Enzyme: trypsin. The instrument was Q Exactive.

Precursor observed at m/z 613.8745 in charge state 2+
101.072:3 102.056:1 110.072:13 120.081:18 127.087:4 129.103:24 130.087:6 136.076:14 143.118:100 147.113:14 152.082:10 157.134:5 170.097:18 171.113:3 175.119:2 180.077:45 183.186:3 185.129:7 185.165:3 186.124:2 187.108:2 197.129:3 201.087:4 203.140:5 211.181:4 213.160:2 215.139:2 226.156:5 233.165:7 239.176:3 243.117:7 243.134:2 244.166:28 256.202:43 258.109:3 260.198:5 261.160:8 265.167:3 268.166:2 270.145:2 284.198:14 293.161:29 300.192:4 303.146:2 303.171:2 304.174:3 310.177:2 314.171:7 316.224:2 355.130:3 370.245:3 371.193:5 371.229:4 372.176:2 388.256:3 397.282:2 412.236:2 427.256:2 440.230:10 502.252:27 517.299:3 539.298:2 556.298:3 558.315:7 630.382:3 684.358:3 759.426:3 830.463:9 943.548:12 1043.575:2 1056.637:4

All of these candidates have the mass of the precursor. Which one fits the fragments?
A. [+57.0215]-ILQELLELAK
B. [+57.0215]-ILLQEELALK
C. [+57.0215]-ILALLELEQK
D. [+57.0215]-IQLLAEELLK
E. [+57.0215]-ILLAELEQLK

Choice E, [+57.0215]-ILLAELEQLK. Tally of matched b and y ions: 5 for A, 8 for B, 7 for C, 4 for D and 12 for E.

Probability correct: 0.90
Fragment ions: immonium Q (101.072); immonium E (102.056); y1-H2O (129.103); y1-NH3 (130.087); a1 (143.118); y1 (147.113); b1 (171.113); a2 (256.202); y2 (260.198); b2 (284.198); internal-LAE (314.171); y3-H2O (370.245); internal-LEQ (371.193); y3-NH3 (371.229); internal-ELE (372.176); y3 (388.256); b3 (397.282); internal-LLAE (427.256); y4 (517.299); y5 (630.382); y6 (759.426); y7 (830.463); y8 (943.548); y9 (1056.637)